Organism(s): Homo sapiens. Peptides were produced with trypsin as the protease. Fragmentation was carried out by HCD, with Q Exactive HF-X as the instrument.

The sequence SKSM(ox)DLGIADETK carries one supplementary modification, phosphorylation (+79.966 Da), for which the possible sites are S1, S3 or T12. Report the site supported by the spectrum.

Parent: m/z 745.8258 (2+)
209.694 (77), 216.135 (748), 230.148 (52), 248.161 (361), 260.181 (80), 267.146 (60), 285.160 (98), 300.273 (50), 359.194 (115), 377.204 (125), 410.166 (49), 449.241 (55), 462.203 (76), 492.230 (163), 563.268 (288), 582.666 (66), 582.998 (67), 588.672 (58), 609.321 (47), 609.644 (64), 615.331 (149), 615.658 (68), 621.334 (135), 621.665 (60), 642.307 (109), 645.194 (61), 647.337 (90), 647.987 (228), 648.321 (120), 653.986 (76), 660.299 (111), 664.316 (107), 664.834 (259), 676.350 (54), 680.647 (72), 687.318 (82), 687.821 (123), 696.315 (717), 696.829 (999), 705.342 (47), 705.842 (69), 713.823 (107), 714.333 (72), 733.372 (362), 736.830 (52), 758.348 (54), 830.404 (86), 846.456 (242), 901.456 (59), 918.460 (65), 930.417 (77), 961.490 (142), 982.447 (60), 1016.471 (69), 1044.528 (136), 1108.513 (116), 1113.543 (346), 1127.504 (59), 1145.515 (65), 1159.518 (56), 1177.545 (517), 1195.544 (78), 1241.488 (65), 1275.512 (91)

The modification is placed on S3, which gives SKS(ph)M(ox)DLGIADETK. Take b2 at 216.135 and y11 at 1275.512: this evidence fits S3 and not S1. With the modification on S3 there is a fit to y2 at 248.161, y5 at 563.268 and y7 at 733.372; with it on T12 there is not.

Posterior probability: 0.95
Peak assignments: 216.135 (b2) | 1177.545 (y11-H3PO4) | 733.372 (y7) | 248.161 (y2) | 563.268 (y5) | 846.456 (y8) | 492.230 (y4) | 961.490 (y9) | 1044.528 (y10-CH4SO) | 377.204 (y3) | 1108.513 (y10) | 359.194 (y3-H2O) | 660.299 (b6-H3PO4) | 713.823 (p-CH4SO++) | 1275.512 (y11) | 830.404 (b8-H3PO4) | 1016.471 (b10-H3PO4) | 1145.515 (b11-H3PO4) | 645.194 (b5) | 676.350 (y6) | 230.148 (y2-H2O)